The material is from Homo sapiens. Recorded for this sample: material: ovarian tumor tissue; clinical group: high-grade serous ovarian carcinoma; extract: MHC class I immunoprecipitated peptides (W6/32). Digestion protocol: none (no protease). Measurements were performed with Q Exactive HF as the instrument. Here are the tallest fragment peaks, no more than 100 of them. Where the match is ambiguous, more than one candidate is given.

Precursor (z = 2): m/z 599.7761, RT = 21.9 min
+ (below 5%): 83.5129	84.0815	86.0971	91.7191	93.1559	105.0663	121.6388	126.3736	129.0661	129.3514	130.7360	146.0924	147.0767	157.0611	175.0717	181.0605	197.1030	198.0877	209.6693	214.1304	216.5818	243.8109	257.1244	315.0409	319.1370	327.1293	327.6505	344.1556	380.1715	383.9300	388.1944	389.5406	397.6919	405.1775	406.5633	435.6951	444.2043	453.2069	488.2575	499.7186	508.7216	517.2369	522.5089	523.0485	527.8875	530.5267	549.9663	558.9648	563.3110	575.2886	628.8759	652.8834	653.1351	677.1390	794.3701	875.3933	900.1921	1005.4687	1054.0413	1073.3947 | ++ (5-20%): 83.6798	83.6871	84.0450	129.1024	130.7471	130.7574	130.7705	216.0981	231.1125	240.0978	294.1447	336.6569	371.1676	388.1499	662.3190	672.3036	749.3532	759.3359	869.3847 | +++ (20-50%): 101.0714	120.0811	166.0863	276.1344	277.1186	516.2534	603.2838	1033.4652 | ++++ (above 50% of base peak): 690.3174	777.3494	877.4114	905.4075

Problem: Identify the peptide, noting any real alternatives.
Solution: GRSSQSSSQQF
Estimated confidence: very strong
Competing matches: -

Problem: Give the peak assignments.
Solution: 905.4075 b9, 777.3494 b8, 690.3174 b7, 877.4114 a9, 276.1344 y2-H2O, 277.1186 y2-NH3, 101.0714 Imm-Q, 603.2838 b6, 166.0863 y1, 1033.4652 b10, 516.2534 b5, 120.0811 Imm-F, 749.3532 a8, 84.0450 Imm-Q-NH3, 216.0981 internal SQ, 371.1676 b4-NH3, 672.3036 b7-H2O, 759.3359 b8-H2O, 294.1447 y2, 336.6569 b7-H2O 2+, 662.3190 a7, 575.2886 a6, 517.2369 b10 2+, 1005.4687 a10, 388.1944 b4, 380.1715 b8-H2O 2+, 444.2043 b9-H2O 2+, 488.2575 a5, 198.0877 internal SQ-H2O, 344.1556 internal SQQ, 257.1244 internal QQ, 175.0717 internal SS, 214.1304 b2, 197.1030 b2-NH3, 157.0611 internal SS-H2O, 405.1775 y3-NH3, 508.7216 b10-NH3 2+, 453.2069 b9 2+, 147.0767 internal SS-CO

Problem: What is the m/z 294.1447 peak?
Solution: m/z 294.1447 is assigned as y2, that is, the last 2 residues (QF), charge 1+.